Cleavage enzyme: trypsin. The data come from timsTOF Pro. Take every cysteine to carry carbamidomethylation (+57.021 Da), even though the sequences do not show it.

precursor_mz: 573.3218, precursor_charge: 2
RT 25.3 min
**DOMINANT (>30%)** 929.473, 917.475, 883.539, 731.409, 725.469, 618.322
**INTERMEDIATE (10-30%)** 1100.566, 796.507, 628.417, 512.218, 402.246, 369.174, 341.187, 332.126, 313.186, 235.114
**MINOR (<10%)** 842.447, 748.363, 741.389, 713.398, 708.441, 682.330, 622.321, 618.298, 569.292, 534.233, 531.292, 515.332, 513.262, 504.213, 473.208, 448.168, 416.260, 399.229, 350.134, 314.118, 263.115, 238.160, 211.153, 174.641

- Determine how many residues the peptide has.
  10 residues long.

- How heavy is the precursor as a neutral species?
  The expression (m/z − 1.00728) × 2 evaluates to 1144.629 Da.

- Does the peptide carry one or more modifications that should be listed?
  None to report.

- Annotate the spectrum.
  416.26 y3 +LQR, 515.33 y4 +V, 628.42 y5 +L, 725.47 y6 +P, 796.51 y7 +A, 883.54 y8 +S, 350.13 b3 +DFS, 708.44 y6-NH3, 332.13 b3-H2O

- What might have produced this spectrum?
  DFSAPLVLQR
Est. probability: 0.99